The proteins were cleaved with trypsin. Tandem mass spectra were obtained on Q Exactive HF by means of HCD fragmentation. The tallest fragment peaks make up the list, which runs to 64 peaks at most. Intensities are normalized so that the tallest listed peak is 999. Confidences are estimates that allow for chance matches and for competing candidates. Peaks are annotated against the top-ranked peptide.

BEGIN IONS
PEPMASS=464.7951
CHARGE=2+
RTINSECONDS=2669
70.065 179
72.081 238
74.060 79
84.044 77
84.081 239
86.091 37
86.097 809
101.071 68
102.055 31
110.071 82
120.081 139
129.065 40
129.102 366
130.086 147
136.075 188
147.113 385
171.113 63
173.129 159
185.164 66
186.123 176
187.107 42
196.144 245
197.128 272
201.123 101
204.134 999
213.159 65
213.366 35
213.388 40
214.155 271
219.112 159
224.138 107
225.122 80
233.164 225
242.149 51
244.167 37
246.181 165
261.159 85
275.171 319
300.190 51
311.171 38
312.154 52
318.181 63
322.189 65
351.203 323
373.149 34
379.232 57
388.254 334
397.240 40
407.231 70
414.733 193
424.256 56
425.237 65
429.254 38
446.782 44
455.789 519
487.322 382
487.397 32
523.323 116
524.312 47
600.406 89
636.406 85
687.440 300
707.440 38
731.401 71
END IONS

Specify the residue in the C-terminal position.
The residue is lysine (K).

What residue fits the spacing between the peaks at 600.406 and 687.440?
Observed difference: 87.034. Matching residue: serine (S). Residue mass: 87.032.

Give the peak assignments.
147.113	y1
204.134	y2
275.171	y3
388.254	y4
487.322	y5
244.167	y5^2
600.406	y6
687.440	y7
242.149	b2
129.102	y1-H2O
130.086	y1-NH3
186.123	y2-H2O
187.107	y2-NH3
224.138	b2-H2O
225.122	b2-NH3
311.171	b3-H2O
312.154	b3-NH3
424.256	b4-H2O
425.237	b4-NH3
523.323	b5-H2O
524.312	b5-NH3
636.406	b6-H2O
707.440	b7-H2O
101.071	a1
214.155	a2
455.789	p-H2O^2
129.065	AG internal
173.129	LS-CO internal
185.164	LV-CO internal
201.123	LS internal
213.159	LV internal
300.190	SLV internal
72.081	imm(V)
84.044	imm(Q-NH3)
84.081	imm(K-NH3)
86.097	imm(L/I)

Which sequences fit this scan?
QLSLVLAGK 99%